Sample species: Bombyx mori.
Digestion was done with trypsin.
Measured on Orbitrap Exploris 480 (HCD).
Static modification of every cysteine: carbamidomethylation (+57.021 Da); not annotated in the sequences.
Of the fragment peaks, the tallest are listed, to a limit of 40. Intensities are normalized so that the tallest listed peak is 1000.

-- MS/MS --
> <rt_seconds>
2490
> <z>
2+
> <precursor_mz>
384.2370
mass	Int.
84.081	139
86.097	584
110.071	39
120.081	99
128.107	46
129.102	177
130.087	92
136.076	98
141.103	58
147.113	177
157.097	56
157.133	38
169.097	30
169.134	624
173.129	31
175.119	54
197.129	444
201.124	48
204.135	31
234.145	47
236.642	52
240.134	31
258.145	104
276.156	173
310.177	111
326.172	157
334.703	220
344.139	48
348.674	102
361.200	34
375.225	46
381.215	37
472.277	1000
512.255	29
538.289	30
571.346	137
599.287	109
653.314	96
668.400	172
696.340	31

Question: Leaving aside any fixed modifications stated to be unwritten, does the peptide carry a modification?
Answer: No, there is none to report.

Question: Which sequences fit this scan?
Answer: VPVPVEK - 0.99

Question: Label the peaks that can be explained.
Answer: 147.113: y(1) | 276.156: y(2) | 375.225: y(3) | 472.277: y(4) | 236.642: y(4)^2 | 571.346: y(5) | 668.400: y(6) | 334.703: y(6)^2 | 197.129: b(2) | 129.102: y(1)-H2O | 130.087: y(1)-NH3 | 258.145: y(2)-H2O | 169.134: a(2) | 326.172: internal PVE | 84.081: imm(K-NH3)
Apparently also in the isolation window: APSMFSK (2+, m/z 384.19): 169.097: b(2) | 234.145: y(2) | 381.215: y(3) | 512.255: y(4) | 599.287: y(5) | 696.340: y(6)